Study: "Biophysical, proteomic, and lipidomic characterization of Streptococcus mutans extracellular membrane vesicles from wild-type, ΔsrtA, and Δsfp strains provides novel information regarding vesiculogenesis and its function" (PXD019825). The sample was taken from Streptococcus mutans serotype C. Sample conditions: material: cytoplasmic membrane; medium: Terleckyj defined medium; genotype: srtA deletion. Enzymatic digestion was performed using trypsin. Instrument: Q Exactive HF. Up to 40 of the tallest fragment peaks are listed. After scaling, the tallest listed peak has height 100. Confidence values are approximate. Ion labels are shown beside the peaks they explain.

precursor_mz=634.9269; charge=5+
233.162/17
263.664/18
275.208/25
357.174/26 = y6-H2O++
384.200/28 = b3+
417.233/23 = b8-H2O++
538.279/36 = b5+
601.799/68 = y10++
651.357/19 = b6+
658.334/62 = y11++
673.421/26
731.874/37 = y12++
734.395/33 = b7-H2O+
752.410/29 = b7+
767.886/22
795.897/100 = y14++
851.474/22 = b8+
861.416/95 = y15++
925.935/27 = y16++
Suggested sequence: HVFPGLTVLENLEMGAFLSNNREENLAR
Confidence: good
Chemical formula: C139H220N40O43S
Calculated mass: 3169.5979 Da
Precursor mass error: +0.1 ppm
Cleavages seen: 11 of 27
Protein: ABC transporter ATP-binding protein (IGS65_000440, A0AAX1K2H8)
Protein positions: 88-115
Taxon: Streptococcus mutans
Order taken from the database: H1-F3, P4-G5, L9-L12, G15-A16, S19-R28